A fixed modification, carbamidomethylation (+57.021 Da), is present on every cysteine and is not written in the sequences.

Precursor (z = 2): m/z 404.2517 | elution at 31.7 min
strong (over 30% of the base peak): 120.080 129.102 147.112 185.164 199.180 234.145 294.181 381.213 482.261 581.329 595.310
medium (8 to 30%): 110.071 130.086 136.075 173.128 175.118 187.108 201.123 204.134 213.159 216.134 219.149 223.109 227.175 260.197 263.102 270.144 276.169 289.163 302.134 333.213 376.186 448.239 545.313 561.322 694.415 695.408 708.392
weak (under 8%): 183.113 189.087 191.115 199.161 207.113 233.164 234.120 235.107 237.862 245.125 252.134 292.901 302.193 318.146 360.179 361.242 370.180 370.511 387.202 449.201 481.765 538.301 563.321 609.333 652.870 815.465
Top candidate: LIVTSFK (confidence 0.99)
PTMs: none; Formula: C39H66N8O10; Theoretical neutral mass: 806.4902 Da; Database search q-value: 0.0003; Protein's organism: Saccharomyces cerevisiae; Order taken from the database: none
Peak annotations:
m/z 120.080: Imm-F
m/z 129.102: y1-18
m/z 130.086: y1-17
m/z 147.112: y1
m/z 173.128: internal VT-28
m/z 183.113: internal VT-18
m/z 189.087: internal TS
m/z 199.180: a2
m/z 201.123: internal VT
m/z 207.113: internal SF-28
m/z 227.175: b2
m/z 235.107: internal SF
m/z 276.169: y2-18
m/z 294.181: y2
m/z 381.213: y3
m/z 482.261: y4
m/z 563.321: y5-18
m/z 581.329: y5
m/z 694.415: y6
Probably co-isolated: VLFDVSK (2+, m/z 404.23): b2 213.159, y2 234.145, y3 333.213, y4 448.239, y5 595.310, y6 708.392

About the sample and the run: The sample comes from Saccharomyces cerevisiae. RNase I-digested lysates; anti-FLAG immunopurification of ribosomes; sucrose cushion pelleting; short SDS-PAGE, in-gel trypsin digestion; nanoLC C18 reversed-phase, 60 min gradient; data-dependent HCD MS/MS on Orbitrap Fusion Lumos or Q Exactive. Conditions of this sample: method: Orbitrap Fusion Lumos, C-terminal FLAG tag dataset. The protease here was trypsin.